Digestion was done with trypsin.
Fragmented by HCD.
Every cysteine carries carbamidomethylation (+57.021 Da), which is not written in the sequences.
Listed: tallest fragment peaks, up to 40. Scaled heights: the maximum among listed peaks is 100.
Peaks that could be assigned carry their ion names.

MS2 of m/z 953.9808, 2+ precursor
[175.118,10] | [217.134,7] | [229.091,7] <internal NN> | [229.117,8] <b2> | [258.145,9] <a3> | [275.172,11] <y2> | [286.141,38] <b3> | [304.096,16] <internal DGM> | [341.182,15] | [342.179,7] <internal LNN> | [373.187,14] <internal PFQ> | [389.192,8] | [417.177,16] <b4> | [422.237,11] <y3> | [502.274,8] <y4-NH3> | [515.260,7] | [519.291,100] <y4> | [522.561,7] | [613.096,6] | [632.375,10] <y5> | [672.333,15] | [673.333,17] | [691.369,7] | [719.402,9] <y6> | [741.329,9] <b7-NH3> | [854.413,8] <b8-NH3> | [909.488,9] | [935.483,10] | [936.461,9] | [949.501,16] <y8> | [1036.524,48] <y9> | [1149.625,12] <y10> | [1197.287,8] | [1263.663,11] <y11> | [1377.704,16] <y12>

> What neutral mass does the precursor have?
M = (m/z − 1.00728) × 2 = 1905.947 Da.

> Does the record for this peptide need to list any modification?
No, there is none to report.

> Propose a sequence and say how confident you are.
{"IDGMLNNISTESLPFQK": 0.99}

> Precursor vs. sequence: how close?
Using the theoretical m/z of 953.9826, one obtains an error of -1.9 ppm.